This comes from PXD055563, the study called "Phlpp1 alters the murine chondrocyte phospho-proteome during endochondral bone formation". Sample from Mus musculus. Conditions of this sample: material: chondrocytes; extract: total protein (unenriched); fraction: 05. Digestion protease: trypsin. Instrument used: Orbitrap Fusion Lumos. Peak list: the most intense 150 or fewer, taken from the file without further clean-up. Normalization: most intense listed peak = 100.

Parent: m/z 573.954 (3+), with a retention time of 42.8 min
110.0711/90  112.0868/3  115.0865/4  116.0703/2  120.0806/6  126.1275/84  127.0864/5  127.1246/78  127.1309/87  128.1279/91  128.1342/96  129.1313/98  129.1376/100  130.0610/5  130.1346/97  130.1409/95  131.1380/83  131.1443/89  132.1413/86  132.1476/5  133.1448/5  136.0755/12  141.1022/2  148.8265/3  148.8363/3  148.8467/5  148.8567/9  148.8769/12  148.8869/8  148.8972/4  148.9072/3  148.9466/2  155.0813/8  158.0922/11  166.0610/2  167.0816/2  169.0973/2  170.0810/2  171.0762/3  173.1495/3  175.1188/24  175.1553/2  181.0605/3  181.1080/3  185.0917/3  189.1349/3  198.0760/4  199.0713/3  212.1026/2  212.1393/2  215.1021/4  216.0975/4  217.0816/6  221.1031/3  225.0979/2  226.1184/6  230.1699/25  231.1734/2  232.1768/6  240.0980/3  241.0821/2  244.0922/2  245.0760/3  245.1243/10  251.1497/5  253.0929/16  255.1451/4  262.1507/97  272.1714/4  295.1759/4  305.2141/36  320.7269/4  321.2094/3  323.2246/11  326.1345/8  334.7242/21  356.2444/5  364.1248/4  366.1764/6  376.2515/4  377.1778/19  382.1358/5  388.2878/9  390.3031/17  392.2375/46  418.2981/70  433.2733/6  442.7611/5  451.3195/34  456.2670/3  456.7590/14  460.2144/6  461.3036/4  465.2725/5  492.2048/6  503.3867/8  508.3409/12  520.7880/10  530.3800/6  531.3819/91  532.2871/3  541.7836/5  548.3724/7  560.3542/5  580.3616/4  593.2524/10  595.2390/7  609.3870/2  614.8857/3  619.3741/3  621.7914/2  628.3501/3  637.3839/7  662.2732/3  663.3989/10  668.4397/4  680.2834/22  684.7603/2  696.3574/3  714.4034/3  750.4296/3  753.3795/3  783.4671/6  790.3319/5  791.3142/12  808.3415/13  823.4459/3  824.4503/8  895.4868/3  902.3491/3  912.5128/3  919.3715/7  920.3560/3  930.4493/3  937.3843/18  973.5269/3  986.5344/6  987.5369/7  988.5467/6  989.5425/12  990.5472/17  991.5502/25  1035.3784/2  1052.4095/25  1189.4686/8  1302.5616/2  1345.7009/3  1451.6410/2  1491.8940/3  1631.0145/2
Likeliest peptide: [TMTpro]-LLHDEQSTDDSR (confidence 0.99)
Modifications: a TMTpro tag on the N-terminus
Molecular formula: C64[13C]7H115N19[15N]2O28
Intensity explained: 79%
Cleavages seen: 11 of 11
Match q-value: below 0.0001
Protein match: Girdin (Ccdc88a, Q5SNZ0)
Protein positions: 942-953
Precursor neutral mass: 1718.840 Da
Residues the ladder does not order: none
Peak assignments: 110.0711 is immonium H | 112.0868 is immonium R-NH3 | 126.1275 is reporter ion | 127.1246 is reporter ion | 127.1309 is reporter ion | 128.1279 is reporter ion | 128.1342 is reporter ion | 129.1313 is reporter ion | 129.1376 is reporter ion | 130.1346 is reporter ion | 130.1409 is reporter ion | 131.1380 is reporter ion | 131.1443 is reporter ion | 132.1413 is reporter ion | 132.1476 is reporter ion | 133.1448 is reporter ion | 158.0922 is y1-NH3 | 175.1188 is y1 | 199.0713 is int(TD-H2O) | 216.0975 is int(QS) | 217.0816 is int(TD) | 225.0979 is int(HD-CO) | 245.0760 is int(DE) | 245.1243 is y2-NH3 | 251.1497 is int(LH) | 253.0929 is int(HD) | 262.1507 is y2 | 305.2141 is whole tag | 334.7242 is b3++ | 364.1248 is int(HDE-H2O) | 366.1764 is int(LHD) | 377.1778 is y3 | 382.1358 is int(HDE) | 390.3031 is a1 | 392.2375 is b4++ | 418.2981 is b1 | 456.7590 is b5++ | 492.2048 is y4 | 503.3867 is a2 | 520.7880 is b6++ | 531.3819 is b2 | 593.2524 is y5 | 595.2390 is y10++ | 662.2732 is y6-H2O | 668.4397 is b3 | 680.2834 is y6 | 783.4671 is b4 | 790.3319 is y7-H2O | 791.3142 is y7-NH3 | 808.3415 is y7 | 912.5128 is b5 | 919.3715 is y8-H2O | 920.3560 is y8-NH3 | 937.3843 is y8 | 1035.3784 is y9-NH3 | 1052.4095 is y9 | 1189.4686 is y10 | 1302.5616 is y11